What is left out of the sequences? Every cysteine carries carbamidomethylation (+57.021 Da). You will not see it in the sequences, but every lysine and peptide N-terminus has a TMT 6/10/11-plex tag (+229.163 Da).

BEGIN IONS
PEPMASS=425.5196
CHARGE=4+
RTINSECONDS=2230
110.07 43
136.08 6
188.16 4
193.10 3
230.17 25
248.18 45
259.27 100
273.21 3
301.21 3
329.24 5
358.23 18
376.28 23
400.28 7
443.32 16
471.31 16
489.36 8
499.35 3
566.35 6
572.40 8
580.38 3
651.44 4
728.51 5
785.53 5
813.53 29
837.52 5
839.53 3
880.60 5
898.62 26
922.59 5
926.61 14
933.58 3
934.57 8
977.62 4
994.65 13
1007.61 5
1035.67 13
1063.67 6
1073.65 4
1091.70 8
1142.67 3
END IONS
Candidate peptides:
1. AGIHPNFKK (confidence 99%)
Molecular formula: C71[13C]12H134N17[15N]3O17
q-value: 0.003
Peaks accounted for:
- imm. H, 110.07
- intact tag, 230.17
- a1, 273.21
- b1, 301.21
- b2, 358.23
- y1, 376.28
- a3, 443.32
- b3, 471.31
- y3, 880.60
- y4-NH3, 977.62
- y4, 994.65
- y5, 1091.70

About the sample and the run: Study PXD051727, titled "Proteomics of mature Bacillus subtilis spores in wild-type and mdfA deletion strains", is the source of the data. The sample derives from Bacillus subtilis PY79. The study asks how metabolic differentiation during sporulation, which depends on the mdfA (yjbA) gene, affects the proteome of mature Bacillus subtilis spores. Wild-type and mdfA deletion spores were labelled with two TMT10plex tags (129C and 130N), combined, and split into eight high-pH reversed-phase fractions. Sample conditions: strain: PY79; material: mature spores; extract: high pH reversed-phase peptide fraction; fraction: 8. Cleavage enzyme: trypsin. What were the spectra measured on? Orbitrap Fusion.